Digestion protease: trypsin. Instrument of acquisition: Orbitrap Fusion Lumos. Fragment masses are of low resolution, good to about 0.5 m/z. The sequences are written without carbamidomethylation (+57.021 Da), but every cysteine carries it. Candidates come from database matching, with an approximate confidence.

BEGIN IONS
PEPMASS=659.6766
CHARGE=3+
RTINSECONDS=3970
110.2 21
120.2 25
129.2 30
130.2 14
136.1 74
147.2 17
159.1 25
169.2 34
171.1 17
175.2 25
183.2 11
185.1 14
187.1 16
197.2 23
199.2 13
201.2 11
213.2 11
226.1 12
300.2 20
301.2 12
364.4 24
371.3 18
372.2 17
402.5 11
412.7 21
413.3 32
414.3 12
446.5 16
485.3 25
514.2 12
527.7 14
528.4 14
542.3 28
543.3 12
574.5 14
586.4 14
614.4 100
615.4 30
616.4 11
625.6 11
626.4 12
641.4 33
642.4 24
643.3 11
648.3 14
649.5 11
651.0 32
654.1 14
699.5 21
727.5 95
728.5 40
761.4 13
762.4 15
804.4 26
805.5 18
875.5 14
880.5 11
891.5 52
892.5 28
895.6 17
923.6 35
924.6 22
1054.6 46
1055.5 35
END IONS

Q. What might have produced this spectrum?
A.
#1 RGSAIELPVYSYVEHTR (confidence 99%)

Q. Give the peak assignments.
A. {"imm(H)": 110.2, "a1": 129.2, "imm(Y)": 136.1, "y1": 175.2, "b7^2": 364.4, "y3": 413.3, "y3 M+1": 414.3, "y7^2": 446.5, "b5": 485.3, "y8^2": 527.7, "y4": 542.3, "y4 M+1": 543.3, "a6": 586.4, "b6": 614.4, "b6 M+1": 615.4, "y5": 641.4, "precursor-18^3": 654.1, "a7": 699.5, "b7": 727.5, "b7 M+1": 728.5, "y6": 804.4, "y7": 891.5, "y7 M+1": 892.5, "b9": 923.6, "b9 M+1": 924.6, "y8": 1054.6, "y8 M+1": 1055.5}

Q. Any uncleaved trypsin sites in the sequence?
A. 1 (after R1).

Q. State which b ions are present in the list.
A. b5, b6, b7 and b9.